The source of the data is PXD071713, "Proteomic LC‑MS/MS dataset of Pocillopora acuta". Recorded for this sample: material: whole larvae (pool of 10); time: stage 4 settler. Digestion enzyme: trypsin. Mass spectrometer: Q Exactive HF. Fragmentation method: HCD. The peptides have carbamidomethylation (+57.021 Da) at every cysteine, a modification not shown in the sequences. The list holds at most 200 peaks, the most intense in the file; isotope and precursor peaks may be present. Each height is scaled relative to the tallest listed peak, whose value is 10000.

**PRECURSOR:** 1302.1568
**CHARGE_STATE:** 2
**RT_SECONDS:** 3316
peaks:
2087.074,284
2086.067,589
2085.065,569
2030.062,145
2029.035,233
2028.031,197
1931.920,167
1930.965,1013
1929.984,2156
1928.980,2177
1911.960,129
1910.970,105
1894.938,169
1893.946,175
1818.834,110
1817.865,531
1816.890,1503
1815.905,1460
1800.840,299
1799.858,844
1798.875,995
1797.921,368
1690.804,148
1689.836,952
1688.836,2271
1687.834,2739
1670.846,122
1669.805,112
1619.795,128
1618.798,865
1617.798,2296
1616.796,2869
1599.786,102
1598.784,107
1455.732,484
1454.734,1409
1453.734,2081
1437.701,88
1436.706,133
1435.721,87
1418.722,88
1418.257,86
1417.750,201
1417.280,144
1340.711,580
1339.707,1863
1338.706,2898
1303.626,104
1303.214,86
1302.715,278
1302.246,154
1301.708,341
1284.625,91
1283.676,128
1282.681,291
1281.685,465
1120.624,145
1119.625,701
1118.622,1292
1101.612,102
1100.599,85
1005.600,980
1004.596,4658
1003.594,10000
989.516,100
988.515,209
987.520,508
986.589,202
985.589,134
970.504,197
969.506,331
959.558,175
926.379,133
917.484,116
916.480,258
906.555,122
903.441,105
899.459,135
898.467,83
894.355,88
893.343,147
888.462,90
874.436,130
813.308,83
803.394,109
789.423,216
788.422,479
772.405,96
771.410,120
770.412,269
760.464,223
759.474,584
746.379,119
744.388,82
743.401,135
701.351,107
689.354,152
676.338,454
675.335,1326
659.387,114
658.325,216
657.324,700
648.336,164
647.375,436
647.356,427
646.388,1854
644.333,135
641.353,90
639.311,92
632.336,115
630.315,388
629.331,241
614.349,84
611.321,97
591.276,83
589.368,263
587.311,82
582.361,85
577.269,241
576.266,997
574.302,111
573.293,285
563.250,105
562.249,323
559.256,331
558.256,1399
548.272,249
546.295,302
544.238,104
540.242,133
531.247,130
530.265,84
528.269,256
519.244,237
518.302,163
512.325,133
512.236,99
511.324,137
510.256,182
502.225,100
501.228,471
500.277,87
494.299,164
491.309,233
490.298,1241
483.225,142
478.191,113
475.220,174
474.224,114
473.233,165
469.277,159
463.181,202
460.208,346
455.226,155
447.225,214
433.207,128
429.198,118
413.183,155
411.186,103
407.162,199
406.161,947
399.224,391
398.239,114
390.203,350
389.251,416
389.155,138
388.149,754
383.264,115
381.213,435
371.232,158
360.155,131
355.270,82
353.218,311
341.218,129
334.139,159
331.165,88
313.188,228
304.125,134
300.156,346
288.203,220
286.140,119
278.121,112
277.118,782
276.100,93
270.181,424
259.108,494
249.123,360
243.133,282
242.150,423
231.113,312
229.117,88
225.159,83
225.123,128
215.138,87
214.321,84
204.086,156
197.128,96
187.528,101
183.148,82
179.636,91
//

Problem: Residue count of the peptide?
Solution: Residue count: 23.

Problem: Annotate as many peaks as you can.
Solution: 288.20 [y2 +LR], 389.25 [y3 +T], 490.30 [y4 +T], 589.37 [y5 +V], 646.39 [y6 +G], 759.47 [y7 +L], 1003.59 [y9 +PF], 1118.62 [y10 +D], 1281.69 [y11 +Y], 1338.71 [y12 +G], 1453.73 [y13 +D], 1616.80 [y14 +Y], 1687.83 [y15 +A], 1815.91 [y16 +Q], 1928.98 [y17 +L], 2028.03 [y18 +V], 2085.07 [y19 +G], 277.12 [b2 +EF], 406.16 [b3 +E], 519.24 [b4 +L], 576.27 [b5 +G], 675.34 [b6 +V], 788.42 [b7 +L], 916.48 [b8 +Q], 987.52 [b9 +A], 985.59 [y9-H2O], 632.34 [y11-H2O²⁺], 1435.72 [y13-H2O], 1436.71 [y13-NH3], 1598.78 [y14-H2O], 1798.88 [y16-NH3], 1910.97 [y17-H2O], 259.11 [b2-H2O], 388.15 [b3-H2O], 558.26 [b5-H2O], 657.32 [b6-H2O], 770.41 [b7-H2O], 898.47 [b8-H2O], 899.46 [b8-NH3], 969.51 [b9-H2O], 249.12 [a2], 548.27 [a5], 197.13 [internal TL-H2O], 215.14 [internal TL], 225.12 [internal EL-H2O], 242.15 [internal LQ], 243.13 [internal EL], 270.18 [internal LGV], 300.16 [internal ELG], 313.19 [internal LQA], 341.22 [internal VLQ], 360.16 [internal DPF], 371.23 [internal LGVT], 383.26 [internal LGVL], 390.20 [internal FEL], 398.24 [internal GVLQ], 399.22 [internal ELGV], 447.23 [internal FELG], 478.19 [internal QAYD], 278.12 [b2+i], 389.16 [b3-H2O+i], 407.16 [b3+i], 559.26 [b5-H2O+i], 577.27 [b5+i], 658.33 [b6-H2O+i], 676.34 [b6+i], 771.41 [b7-H2O+i], 789.42 [b7+i], 917.48 [b8+i], 970.50 [b9-H2O+i], 988.52 [b9+i], 989.52 [b9+2i], 1004.60 [y9+i], 1005.60 [y9+2i], 1119.63 [y10+i], 1120.62 [y10+2i], 1282.68 [y11+i], 1283.68 [y11+2i], 1339.71 [y12+i], 1340.71 [y12+2i], 1437.70 [y13-NH3+i], 1454.73 [y13+i], 1455.73 [y13+2i], 1599.79 [y14-H2O+i], 1617.80 [y14+i], 1618.80 [y14+2i], 1619.80 [y14+3i], 1688.84 [y15+i], 1689.84 [y15+2i], 1911.96 [y17-H2O+i], 1929.98 [y17+i], 2029.04 [y18+i], 2086.07 [y19+i], 2087.07 [y19+2i]

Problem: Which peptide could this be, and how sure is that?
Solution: EFELGVLQAYDGYDPFLGVTTLR
Certainty: 99%

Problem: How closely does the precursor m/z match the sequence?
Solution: Calculated m/z: 1302.1550; error: +1.4 ppm.

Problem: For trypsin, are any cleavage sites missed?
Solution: No site was missed.